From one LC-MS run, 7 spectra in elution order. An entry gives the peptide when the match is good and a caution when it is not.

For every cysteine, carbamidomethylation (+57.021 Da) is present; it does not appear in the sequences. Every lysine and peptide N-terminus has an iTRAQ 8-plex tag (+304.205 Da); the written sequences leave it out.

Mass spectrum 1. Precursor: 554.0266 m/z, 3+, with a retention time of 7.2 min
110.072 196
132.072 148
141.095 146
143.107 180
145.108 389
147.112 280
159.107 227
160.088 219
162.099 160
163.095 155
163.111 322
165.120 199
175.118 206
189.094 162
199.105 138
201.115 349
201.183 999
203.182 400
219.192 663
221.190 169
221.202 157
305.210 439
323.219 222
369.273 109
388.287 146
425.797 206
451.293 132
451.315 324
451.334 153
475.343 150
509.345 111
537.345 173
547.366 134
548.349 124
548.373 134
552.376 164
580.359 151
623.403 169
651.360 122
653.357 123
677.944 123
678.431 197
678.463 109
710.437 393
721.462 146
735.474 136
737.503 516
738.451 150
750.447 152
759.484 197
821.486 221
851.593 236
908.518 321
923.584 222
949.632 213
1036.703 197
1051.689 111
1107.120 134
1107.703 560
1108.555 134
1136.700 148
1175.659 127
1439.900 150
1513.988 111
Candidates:
1. KLVSATK at M+1 [probable]
Identified fragments:
110.072 196 none
132.072 148 none
141.095 146 none
143.107 180 none
145.108 389 none
147.112 280 none
159.107 227 none
160.088 219 none
162.099 160 none
163.095 155 none
163.111 322 none
165.120 199 none
175.118 206 none
189.094 162 none
199.105 138 none
201.115 349 none
201.183 999 none
203.182 400 none
219.192 663 none
221.190 169 none
221.202 157 none
305.210 439 none
323.219 222 none
369.273 109 none
388.287 146 none
425.797 206 b2^2
451.293 132 none
451.315 324 y1
451.334 153 none
475.343 150 b3^2
509.345 111 none
537.345 173 none
547.366 134 none
548.349 124 none
548.373 134 none
552.376 164 y2
580.359 151 none
623.403 169 y3
651.360 122 none
653.357 123 none
677.944 123 none
678.431 197 none
678.463 109 none
710.437 393 y4
721.462 146 none
735.474 136 none
737.503 516 b1
738.451 150 none
750.447 152 none
759.484 197 none
821.486 221 none
851.593 236 none
908.518 321 none
923.584 222 none
949.632 213 none
1036.703 197 b4
1051.689 111 none
1107.120 134 none
1107.703 560 none
1108.555 134 none
1136.700 148 none
1175.659 127 none
1439.900 150 none
1513.988 111 none

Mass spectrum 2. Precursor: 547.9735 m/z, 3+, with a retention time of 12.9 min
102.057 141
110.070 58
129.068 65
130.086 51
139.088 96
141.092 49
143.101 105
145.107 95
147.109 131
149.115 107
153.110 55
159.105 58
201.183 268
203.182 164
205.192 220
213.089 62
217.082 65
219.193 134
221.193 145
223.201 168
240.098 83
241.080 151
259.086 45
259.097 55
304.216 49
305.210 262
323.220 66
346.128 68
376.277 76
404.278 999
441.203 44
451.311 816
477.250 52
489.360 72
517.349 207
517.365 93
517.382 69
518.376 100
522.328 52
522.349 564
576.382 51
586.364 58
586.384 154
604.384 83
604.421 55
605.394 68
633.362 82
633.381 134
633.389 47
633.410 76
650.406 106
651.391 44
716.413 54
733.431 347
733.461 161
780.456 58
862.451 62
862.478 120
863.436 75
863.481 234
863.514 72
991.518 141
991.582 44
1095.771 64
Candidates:
1. VLSEEEQAK at M+1 [favoured]
2. VLSEEEQ[Deamidated]AK [outside chance]
A deamidated peptide is hard to tell from a heavier isotope of the unmodified one.
Identified fragments under the best match:
102.057 141 none
110.070 58 none
129.068 65 none
130.086 51 none
139.088 96 none
141.092 49 none
143.101 105 none
145.107 95 none
147.109 131 none
149.115 107 none
153.110 55 none
159.105 58 none
201.183 268 none
203.182 164 none
205.192 220 none
213.089 62 none
217.082 65 internal SE
219.193 134 none
221.193 145 none
223.201 168 none
240.098 83 none
241.080 151 none
259.086 45 none
259.097 55 none
304.216 49 none
305.210 262 tag ion
323.220 66 none
346.128 68 none
376.277 76 a1
404.278 999 b1
441.203 44 none
451.311 816 y1
477.250 52 none
489.360 72 a2
517.349 207 none
517.365 93 b2
517.382 69 none
518.376 100 none
522.328 52 none
522.349 564 y2
576.382 51 none
586.364 58 none
586.384 154 b3-H2O
604.384 83 b3
604.421 55 none
605.394 68 none
633.362 82 none
633.381 134 none
633.389 47 y3-NH3
633.410 76 none
650.406 106 y3
651.391 44 none
716.413 54 none
733.431 347 b4
733.461 161 none
780.456 58 none
862.451 62 none
862.478 120 b5
863.436 75 none
863.481 234 b5 M+1
863.514 72 none
991.518 141 b6
991.582 44 none
1095.771 64 none

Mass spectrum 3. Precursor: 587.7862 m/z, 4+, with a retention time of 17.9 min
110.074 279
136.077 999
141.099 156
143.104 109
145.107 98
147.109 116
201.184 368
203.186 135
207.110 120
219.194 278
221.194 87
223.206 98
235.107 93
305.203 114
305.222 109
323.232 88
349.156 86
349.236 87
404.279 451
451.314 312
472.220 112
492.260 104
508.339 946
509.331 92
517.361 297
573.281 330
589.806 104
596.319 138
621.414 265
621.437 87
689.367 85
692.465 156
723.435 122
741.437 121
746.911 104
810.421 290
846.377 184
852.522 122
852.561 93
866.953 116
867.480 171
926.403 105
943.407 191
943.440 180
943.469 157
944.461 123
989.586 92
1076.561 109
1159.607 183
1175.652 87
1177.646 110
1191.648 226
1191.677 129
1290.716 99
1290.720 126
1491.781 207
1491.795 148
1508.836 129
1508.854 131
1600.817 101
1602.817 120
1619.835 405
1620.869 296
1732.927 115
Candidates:
1. VLHSYN[Deamidated]GTPMPGTDHNFR [favoured]
Identified fragments:
110.074 279 none
136.077 999 imm(Y)
141.099 156 none
143.104 109 none
145.107 98 none
147.109 116 none
201.184 368 none
203.186 135 none
207.110 120 none
219.194 278 none
221.194 87 none
223.206 98 none
235.107 93 none
305.203 114 none
305.222 109 none
323.232 88 none
349.156 86 none
349.236 87 none
404.279 451 b1
451.314 312 none
472.220 112 y8^2
492.260 104 none
508.339 946 none
509.331 92 none
517.361 297 b2
573.281 330 y4
589.806 104 none
596.319 138 none
621.414 265 none
621.437 87 none
689.367 85 none
692.465 156 none
723.435 122 b4-H2O
741.437 121 none
746.911 104 none
810.421 290 none
846.377 184 y7
852.522 122 none
852.561 93 none
866.953 116 none
867.480 171 none
926.403 105 y8-NH3
943.407 191 none
943.440 180 y8
943.469 157 none
944.461 123 none
989.586 92 none
1076.561 109 b7
1159.607 183 b8-H2O
1175.652 87 none
1177.646 110 none
1191.648 226 none
1191.677 129 none
1290.716 99 none
1290.720 126 none
1491.781 207 none
1491.795 148 none
1508.836 129 none
1508.854 131 none
1600.817 101 none
1602.817 120 none
1619.835 405 none
1620.869 296 none
1732.927 115 none

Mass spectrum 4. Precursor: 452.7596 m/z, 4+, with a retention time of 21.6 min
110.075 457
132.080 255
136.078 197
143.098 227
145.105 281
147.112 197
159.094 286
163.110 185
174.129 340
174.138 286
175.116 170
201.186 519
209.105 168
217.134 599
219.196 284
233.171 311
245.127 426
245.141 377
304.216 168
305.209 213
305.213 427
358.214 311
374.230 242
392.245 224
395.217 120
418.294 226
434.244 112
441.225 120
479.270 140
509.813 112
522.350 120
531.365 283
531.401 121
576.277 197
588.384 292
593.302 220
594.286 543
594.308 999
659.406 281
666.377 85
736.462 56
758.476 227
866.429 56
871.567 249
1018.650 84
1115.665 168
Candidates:
1. SSDVPFIVAHK [secure]
Identified fragments:
110.075 457 none
132.080 255 none
136.078 197 none
143.098 227 none
145.105 281 none
147.112 197 none
159.094 286 none
163.110 185 none
174.129 340 none
174.138 286 none
175.116 170 none
201.186 519 none
209.105 168 none
217.134 599 none
219.196 284 none
233.171 311 none
245.127 426 none
245.141 377 none
304.216 168 none
305.209 213 none
305.213 427 tag ion
358.214 311 internal PFI
374.230 242 none
392.245 224 b1
395.217 120 none
418.294 226 none
434.244 112 none
441.225 120 none
479.270 140 b2
509.813 112 y6^2
522.350 120 none
531.365 283 none
531.401 121 none
576.277 197 none
588.384 292 y2
593.302 220 none
594.286 543 none
594.308 999 b3
659.406 281 y3
666.377 85 none
736.462 56 none
758.476 227 y4
866.429 56 none
871.567 249 y5
1018.650 84 y6
1115.665 168 none

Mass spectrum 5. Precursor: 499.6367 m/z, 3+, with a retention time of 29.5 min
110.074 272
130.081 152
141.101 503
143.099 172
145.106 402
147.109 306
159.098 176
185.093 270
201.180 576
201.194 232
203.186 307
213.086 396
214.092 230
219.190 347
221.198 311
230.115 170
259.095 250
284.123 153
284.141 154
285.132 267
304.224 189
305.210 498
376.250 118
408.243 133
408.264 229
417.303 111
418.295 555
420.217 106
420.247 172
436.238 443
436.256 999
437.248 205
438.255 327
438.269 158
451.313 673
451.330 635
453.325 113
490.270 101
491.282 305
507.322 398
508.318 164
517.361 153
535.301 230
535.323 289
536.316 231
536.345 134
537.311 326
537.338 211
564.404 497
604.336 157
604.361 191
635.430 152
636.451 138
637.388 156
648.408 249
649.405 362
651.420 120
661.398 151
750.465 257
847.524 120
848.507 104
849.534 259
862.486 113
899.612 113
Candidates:
1. MVIPDALK at M+2 [secure]
Identified fragments:
110.074 272 none
130.081 152 none
141.101 503 none
143.099 172 none
145.106 402 none
147.109 306 none
159.098 176 none
185.093 270 none
201.180 576 none
201.194 232 none
203.186 307 none
213.086 396 none
214.092 230 none
219.190 347 none
221.198 311 none
230.115 170 none
259.095 250 none
284.123 153 internal PDA
284.141 154 none
285.132 267 none
304.224 189 none
305.210 498 none
376.250 118 none
408.243 133 none
408.264 229 a1
417.303 111 none
418.295 555 none
420.217 106 none
420.247 172 none
436.238 443 none
436.256 999 b1
437.248 205 none
438.255 327 none
438.269 158 none
451.313 673 y1
451.330 635 none
453.325 113 none
490.270 101 none
491.282 305 none
507.322 398 a2
508.318 164 none
517.361 153 none
535.301 230 none
535.323 289 b2
536.316 231 none
536.345 134 none
537.311 326 none
537.338 211 none
564.404 497 y2
604.336 157 none
604.361 191 none
635.430 152 y3
636.451 138 none
637.388 156 none
648.408 249 b3
649.405 362 none
651.420 120 none
661.398 151 none
750.465 257 y4
847.524 120 y5
848.507 104 none
849.534 259 none
862.486 113 none
899.612 113 none

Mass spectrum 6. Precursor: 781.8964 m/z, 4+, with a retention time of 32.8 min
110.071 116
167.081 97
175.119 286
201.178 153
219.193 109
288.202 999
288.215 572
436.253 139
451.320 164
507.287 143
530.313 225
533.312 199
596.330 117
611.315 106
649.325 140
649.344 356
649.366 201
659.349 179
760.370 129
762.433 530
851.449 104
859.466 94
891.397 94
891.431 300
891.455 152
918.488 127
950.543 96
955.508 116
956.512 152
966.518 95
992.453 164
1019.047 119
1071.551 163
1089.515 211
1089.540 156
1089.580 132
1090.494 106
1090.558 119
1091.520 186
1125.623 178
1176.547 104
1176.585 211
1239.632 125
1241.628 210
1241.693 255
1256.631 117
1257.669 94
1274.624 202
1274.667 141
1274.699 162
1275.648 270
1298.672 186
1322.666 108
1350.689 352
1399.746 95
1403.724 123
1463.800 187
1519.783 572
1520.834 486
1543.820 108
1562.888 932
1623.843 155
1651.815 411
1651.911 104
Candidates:
1. SAADLPPHQEIGMPSLSPTMTEGNIAR [probable]
Identified fragments:
110.071 116 imm(H)
167.081 97 none
175.119 286 y1
201.178 153 none
219.193 109 none
288.202 999 none
288.215 572 none
436.253 139 none
451.320 164 none
507.287 143 none
530.313 225 y5
533.312 199 none
596.330 117 none
611.315 106 none
649.325 140 none
649.344 356 b4
649.366 201 none
659.349 179 y6
760.370 129 none
762.433 530 b5
851.449 104 none
859.466 94 b6
891.397 94 none
891.431 300 y8
891.455 152 none
918.488 127 none
950.543 96 none
955.508 116 none
956.512 152 none
966.518 95 none
992.453 164 none
1019.047 119 none
1071.551 163 none
1089.515 211 none
1089.540 156 y10
1089.580 132 none
1090.494 106 none
1090.558 119 none
1091.520 186 none
1125.623 178 none
1176.547 104 none
1176.585 211 y11
1239.632 125 none
1241.628 210 none
1241.693 255 none
1256.631 117 none
1257.669 94 none
1274.624 202 none
1274.667 141 none
1274.699 162 none
1275.648 270 none
1298.672 186 none
1322.666 108 y25-H2O^2
1350.689 352 b10
1399.746 95 none
1403.724 123 none
1463.800 187 b11
1519.783 572 none
1520.834 486 none
1543.820 108 none
1562.888 932 none
1623.843 155 a13
1651.815 411 b13
1651.911 104 none

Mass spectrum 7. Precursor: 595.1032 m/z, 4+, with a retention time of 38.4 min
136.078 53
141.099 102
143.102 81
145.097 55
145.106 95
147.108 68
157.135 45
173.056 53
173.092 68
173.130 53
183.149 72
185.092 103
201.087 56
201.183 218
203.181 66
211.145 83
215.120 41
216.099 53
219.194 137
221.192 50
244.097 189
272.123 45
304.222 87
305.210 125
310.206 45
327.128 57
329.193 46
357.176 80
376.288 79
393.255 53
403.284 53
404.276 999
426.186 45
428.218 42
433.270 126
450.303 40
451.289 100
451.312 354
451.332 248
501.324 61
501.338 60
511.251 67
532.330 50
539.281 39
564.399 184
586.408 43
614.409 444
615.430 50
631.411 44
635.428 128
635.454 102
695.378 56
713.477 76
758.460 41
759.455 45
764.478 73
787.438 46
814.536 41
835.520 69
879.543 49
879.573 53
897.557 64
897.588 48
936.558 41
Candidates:
1. VPIVTTVN[Deamidated]GAIATAEAIK [favoured]
2. VPIVTTVNGAIATAEAIK at M+1 [outside chance]
A deamidated peptide is hard to tell from a heavier isotope of the unmodified one.
Identified fragments under the best match:
136.078 53 none
141.099 102 none
143.102 81 none
145.097 55 internal AT-CO
145.106 95 none
147.108 68 none
157.135 45 none
173.056 53 internal N[Deamidated]G
173.092 68 internal AT
173.130 53 none
183.149 72 none
185.092 103 none
201.087 56 internal AE
201.183 218 none
203.181 66 none
211.145 83 none
215.120 41 none
216.099 53 none
219.194 137 none
221.192 50 none
244.097 189 none
272.123 45 internal VN[Deamidated]G
304.222 87 none
305.210 125 tag ion
310.206 45 none
327.128 57 none
329.193 46 none
357.176 80 internal N[Deamidated]GAI
376.288 79 a1
393.255 53 none
403.284 53 none
404.276 999 b1
426.186 45 none
428.218 42 none
433.270 126 none
450.303 40 none
451.289 100 none
451.312 354 y1
451.332 248 none
501.324 61 none
501.338 60 b2
511.251 67 none
532.330 50 none
539.281 39 none
564.399 184 y2
586.408 43 a3
614.409 444 b3
615.430 50 none
631.411 44 none
635.428 128 y3
635.454 102 none
695.378 56 none
713.477 76 b4
758.460 41 none
759.455 45 none
764.478 73 y4
787.438 46 none
814.536 41 b5
835.520 69 y5
879.543 49 none
879.573 53 none
897.557 64 b6-H2O
897.588 48 none
936.558 41 y6

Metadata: The sample was taken from Arachis hypogaea. Recorded for this sample: run type: fraction series; material: shell; extract: high-pH reversed-phase peptide fraction; itraq channels: mixed treatment conditions. The proteins were cleaved with trypsin. The instrument used was TripleTOF 5600.